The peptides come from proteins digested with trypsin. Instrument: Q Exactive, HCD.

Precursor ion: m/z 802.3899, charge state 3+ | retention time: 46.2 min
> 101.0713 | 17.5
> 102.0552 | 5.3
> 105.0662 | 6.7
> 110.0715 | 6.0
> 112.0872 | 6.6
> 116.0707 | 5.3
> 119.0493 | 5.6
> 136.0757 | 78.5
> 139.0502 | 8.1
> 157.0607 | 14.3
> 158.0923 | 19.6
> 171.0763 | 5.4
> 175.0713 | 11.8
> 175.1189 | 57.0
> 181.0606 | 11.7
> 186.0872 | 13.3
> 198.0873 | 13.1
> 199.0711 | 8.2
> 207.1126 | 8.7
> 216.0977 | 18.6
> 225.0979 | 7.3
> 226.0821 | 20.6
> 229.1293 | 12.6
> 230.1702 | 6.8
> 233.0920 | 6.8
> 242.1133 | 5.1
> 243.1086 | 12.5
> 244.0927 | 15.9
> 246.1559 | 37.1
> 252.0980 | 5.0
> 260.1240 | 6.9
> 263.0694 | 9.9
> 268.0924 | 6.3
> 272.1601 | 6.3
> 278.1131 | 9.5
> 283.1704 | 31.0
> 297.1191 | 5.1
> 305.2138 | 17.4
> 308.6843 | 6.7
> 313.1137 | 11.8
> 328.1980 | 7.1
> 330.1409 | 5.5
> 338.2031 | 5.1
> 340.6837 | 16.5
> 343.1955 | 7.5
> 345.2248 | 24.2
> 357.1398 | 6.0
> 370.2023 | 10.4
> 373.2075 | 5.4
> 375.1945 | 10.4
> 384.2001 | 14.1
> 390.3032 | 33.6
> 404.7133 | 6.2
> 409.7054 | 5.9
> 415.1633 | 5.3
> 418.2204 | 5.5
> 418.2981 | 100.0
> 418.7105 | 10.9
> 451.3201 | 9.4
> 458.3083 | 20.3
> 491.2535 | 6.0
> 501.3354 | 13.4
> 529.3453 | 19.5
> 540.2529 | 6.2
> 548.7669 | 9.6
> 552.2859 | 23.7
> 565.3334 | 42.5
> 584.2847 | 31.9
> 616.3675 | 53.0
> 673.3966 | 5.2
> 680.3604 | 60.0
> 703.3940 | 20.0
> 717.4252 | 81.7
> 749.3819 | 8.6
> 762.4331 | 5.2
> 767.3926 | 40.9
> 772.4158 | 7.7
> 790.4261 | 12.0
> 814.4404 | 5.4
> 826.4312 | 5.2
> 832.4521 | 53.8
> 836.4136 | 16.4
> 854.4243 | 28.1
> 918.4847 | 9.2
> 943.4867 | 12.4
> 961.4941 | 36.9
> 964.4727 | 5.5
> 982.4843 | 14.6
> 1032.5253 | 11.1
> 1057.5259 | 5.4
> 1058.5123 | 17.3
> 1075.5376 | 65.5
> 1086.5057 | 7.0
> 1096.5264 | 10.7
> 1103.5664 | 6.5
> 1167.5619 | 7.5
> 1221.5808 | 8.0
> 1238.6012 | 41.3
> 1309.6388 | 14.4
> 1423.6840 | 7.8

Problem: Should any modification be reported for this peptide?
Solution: Yes. Mods: a TMTpro tag on the N-terminus and oxidation on M2.

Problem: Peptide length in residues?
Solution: It contains 19 residues.

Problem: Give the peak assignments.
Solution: y1 +R = 175.12, y2 +A = 246.16, y3 +V = 345.22, y4 +L = 458.31, y5 +A = 529.35, y7 +TS = 717.43, y8 +D = 832.45, y9 +E = 961.49, y10 +N = 1075.54, y11 +Y = 1238.60, y12 +A = 1309.64, y13 +N = 1423.68, b1 +(tmtpro)-I = 418.30, b2 +M(ox) = 565.33, b3 +D = 680.36, b4 +S = 767.39, b5 +S = 854.42, b6 +Q = 982.48, b7 +N = 1096.53, b8 +A = 1167.56, y1-NH3 = 158.09, y2-NH3 = 229.13, y3-NH3 = 328.20, y8-H2O = 814.44, y9-H2O = 943.49, y10-H2O = 1057.53, y10-NH3 = 1058.51, y11-NH3 = 1221.58, b2-CH4SO = 501.34, b4-CH4SO = 703.39, b4-H2O = 749.38, b5-CH4SO = 790.43, b5-H2O = 836.41, b6-CH4SO = 918.48, b6-H2O = 964.47, b7-CH4SO = 1032.53, b8-CH4SO = 1103.57, a1 = 390.30, a5 = 826.43, internal SS-H2O = 157.06, internal SS = 175.07, internal NA = 186.09, internal SQ-H2O = 198.09, internal SQ = 216.10, internal NE-H2O = 226.08, internal TSA-H2O = 242.11, internal QN = 243.11, internal NE = 244.09, internal TSA = 260.12, internal M(ox)D = 263.07, internal SAL = 272.16, internal YN = 278.11, internal SQN = 330.14, internal TSAL = 373.21, Q immonium = 101.07, E immonium = 102.06, R-NH3 immonium = 112.09, Y immonium = 136.08, intact tag = 305.21

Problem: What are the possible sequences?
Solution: (tmtpro)-IM(ox)DSSQNAYNEDTSALVAR, very high

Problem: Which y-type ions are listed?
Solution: y1, y2, y3, y4, y5, y7, y8, y9, y10, y11, y12 and y13.

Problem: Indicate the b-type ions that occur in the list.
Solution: b1, b2, b3, b4, b5, b6, b7 and b8.

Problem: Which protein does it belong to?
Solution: DNA replication complex GINS protein PSF3 (GINS3, Q9BRX5), residues 149 to 167.

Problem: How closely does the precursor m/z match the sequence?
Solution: The deviation from the calculated m/z of 802.3906 is -0.9 ppm.